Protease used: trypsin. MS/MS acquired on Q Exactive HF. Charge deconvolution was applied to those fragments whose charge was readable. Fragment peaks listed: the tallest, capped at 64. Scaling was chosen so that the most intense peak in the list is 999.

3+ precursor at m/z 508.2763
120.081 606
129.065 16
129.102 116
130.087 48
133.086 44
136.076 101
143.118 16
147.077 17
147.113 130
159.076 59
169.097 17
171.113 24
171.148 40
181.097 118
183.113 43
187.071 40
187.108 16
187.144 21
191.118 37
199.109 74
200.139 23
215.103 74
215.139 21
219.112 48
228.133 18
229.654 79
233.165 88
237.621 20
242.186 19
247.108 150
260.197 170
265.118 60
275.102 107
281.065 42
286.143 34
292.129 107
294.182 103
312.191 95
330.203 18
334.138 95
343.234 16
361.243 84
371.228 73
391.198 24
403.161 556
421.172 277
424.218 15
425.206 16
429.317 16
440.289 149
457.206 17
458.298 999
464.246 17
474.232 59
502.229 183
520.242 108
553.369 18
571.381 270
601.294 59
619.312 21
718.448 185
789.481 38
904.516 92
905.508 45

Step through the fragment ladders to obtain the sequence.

The uncharged mass of the precursor at m/z 508.2763 (3+) is 1521.807 Da.

y ions read from the C-terminal end; the starting point is water plus a proton (19.018):
y1 147.113: +128.095 = K
y2 260.197: +113.084 = L/I
y3 361.243: +101.046 = T
y4 458.298: +97.055 = P
y5 571.381: +113.083 = L/I
y6 718.448: +147.067 = F
y7 789.481: +71.033 = A
y8 904.516: +115.035 = D
MH+ - last y ion: 618.30 = a gap, left open

In the b series, reading runs from the N-terminus and begins at a proton (1.007):
b? 421.172: +420.165 = a gap, left open
b? 520.242: +99.070 = V
b? 619.312: +99.070 = V

Combined: (420.165 Da)VVDAFLPTLK. These steps give only the mass of each gap. I and L are not distinguished.

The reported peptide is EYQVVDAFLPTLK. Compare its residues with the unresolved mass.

EYQ accounts for the 420.165 gap (calc. 420.164).
Whole peptide: calculated 1521.808 Da, measured 1521.807.

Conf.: 99%
Peak labels: 458.298: y4, 120.081: Imm-F, 403.161: b3-H2O, 421.172: b3, 571.381: y5, 718.448: y6, 502.229: b4-H2O, 260.197: y2, 440.289: y4-H2O, 147.113: y1, 181.097: int PT-H2O, 129.102: y1-H2O, 520.242: b4, 275.102: b2-H2O, 292.129: int YQ, 294.182: int LPT-H2O, 136.076: Imm-Y, 334.138: int DAF, 312.191: int LPT, 904.516: y8, 361.243: y3, 229.654: y4^2, 199.109: int PT, 215.103: int VD, 265.118: a2, 159.076: int DA-CO, 601.294: b5-H2O, 219.112: int AF, 130.087: y1-NH3, 187.071: int DA, 789.481: y7, 191.118: int AF-CO, 391.198: int YQV, 171.113: int PT-CO, 200.139: int QV-CO, 215.139: int TL, 187.144: int TL-CO, 619.312: b5, 242.186: y2-H2O, 228.133: int QV, 553.369: y5-H2O, 187.108: int VD-CO, 343.234: y3-H2O